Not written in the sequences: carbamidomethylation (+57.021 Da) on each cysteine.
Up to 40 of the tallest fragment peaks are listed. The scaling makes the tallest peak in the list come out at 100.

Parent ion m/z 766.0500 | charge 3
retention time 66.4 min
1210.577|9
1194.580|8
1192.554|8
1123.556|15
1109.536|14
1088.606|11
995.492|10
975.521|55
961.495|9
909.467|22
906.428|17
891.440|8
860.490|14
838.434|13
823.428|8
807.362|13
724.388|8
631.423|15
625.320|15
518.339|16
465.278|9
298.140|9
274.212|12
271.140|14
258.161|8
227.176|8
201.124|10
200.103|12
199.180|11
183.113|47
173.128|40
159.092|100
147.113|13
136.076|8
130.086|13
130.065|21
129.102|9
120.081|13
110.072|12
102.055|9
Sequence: AQAVLAM[Oxidation]QSWADVANVTFTEK
Confidence: 90%
Other candidates: none in contention
Modified residues: oxidation on M7 | Molecular formula: C101H158N26O33S | Calculated monoisotopic mass: 2295.1205 Da | Intensity explained: 42% | Bond coverage: 9 of 20 | Residues whose order the peaks leave open: A1-Q2, V4-W10, D12-V13, T17-E20
Peak annotations:
1210.577|9 ?
1194.580|8 y11
1192.554|8 ?
1123.556|15 y10
1109.536|14 ?
1088.606|11 ?
995.492|10 ?
975.521|55 ?
961.495|9 ?
909.467|22 y8
906.428|17 ?
891.440|8 y8-H2O
860.490|14 ?
838.434|13 y7
823.428|8 ?
807.362|13 ?
724.388|8 y6
631.423|15 ?
625.320|15 y5
518.339|16 ?
465.278|9 b5-H2O
298.140|9 ?
274.212|12 ?
271.140|14 b3
258.161|8 ?
227.176|8 ?
201.124|10 ?
200.103|12 b2
199.180|11 ?
183.113|47 ?
173.128|40 ?
159.092|100 Imm-W
147.113|13 y1
136.076|8 ?
130.086|13 y1-NH3
130.065|21 ?
129.102|9 y1-H2O
120.081|13 Imm-F
110.072|12 ?
102.055|9 Imm-E

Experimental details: Proteins were digested with trypsin.